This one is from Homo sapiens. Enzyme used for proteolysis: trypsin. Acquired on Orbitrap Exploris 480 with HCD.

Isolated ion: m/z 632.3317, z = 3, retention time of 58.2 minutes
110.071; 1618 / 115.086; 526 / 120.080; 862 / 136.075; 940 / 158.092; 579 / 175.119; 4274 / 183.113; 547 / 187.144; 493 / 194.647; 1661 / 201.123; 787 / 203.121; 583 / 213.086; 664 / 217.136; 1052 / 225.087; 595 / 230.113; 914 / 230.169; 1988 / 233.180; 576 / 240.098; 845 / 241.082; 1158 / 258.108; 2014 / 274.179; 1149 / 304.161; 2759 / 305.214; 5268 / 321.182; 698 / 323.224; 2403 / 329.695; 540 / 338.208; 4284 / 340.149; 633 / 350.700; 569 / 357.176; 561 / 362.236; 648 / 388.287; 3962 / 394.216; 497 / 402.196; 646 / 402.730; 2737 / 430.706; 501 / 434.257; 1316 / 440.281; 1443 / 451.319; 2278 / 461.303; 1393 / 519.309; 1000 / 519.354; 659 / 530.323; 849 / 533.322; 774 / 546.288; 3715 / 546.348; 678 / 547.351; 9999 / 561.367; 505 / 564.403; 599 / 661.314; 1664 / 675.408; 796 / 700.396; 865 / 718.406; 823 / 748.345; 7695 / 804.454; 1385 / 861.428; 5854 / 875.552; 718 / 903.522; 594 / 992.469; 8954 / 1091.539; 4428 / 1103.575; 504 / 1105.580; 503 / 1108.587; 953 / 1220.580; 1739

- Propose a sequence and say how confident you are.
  {"NK(tmtpro)QEVMISDLEER": "almost certain"}

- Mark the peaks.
  * 158.092 = y1-NH3+
* 175.119 = y1+
* 183.113 = internal IS-H2O
* 201.123 = internal IS
* 230.113 = internal QE-CO
* 240.098 = internal QE-H2O
* 258.108 = internal QE
* 274.179 = b2++
* 304.161 = y2+
* 305.214 = whole tag
* 329.695 = b3-NH3++
* 338.208 = b3++
* 357.176 = internal QEV
* 394.216 = b4-NH3++
* 402.730 = b4++
* 519.354 = a2+
* 530.323 = b2-NH3+
* 546.288 = y4+
* 547.351 = b2+
* 561.367 = internal K(tmtpro)Q
* 661.314 = y5+
* 675.408 = b3+
* 748.345 = y6+
* 804.454 = b4+
* 861.428 = y7+
* 903.522 = b5+
* 992.469 = y8+
* 1091.539 = y9+
* 1220.580 = y10+

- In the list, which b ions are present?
  b2, b3, b4 and b5.

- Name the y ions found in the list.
  y1, y2, y4, y5, y6, y7, y8, y9 and y10.